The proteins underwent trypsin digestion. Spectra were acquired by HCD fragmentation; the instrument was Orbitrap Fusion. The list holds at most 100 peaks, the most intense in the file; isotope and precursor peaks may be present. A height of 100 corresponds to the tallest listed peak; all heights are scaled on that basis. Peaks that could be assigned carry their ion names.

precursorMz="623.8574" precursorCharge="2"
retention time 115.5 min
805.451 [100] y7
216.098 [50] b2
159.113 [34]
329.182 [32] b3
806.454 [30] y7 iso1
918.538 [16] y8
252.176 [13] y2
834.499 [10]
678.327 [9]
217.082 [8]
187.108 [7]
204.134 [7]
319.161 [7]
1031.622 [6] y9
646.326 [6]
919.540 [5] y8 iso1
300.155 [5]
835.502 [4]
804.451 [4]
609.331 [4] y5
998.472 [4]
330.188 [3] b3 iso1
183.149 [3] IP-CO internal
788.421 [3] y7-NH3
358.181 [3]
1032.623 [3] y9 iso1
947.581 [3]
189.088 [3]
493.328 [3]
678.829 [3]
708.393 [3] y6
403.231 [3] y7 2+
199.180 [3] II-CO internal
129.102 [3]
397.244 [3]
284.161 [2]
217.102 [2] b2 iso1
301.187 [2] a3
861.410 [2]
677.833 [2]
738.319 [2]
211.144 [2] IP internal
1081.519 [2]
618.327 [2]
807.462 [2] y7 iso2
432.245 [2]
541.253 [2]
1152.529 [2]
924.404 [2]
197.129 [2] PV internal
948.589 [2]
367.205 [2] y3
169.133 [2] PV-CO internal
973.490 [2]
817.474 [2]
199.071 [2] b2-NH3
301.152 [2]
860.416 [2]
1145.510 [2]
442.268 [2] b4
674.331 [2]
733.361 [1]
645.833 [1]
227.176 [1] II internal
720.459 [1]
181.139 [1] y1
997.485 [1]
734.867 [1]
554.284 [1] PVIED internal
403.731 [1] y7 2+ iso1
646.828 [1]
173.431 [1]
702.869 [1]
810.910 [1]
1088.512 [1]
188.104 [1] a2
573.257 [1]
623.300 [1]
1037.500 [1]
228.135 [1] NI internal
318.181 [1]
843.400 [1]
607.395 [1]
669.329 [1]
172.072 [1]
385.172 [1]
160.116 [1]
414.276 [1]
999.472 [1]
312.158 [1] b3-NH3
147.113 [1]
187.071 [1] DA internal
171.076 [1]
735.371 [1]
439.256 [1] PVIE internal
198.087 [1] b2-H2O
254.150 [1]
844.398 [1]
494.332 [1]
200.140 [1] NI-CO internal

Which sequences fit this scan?
* TNIIPVIEDAR[+6.0201] (good)
* TNIIPVLEDAR[+6.0201] (speculative)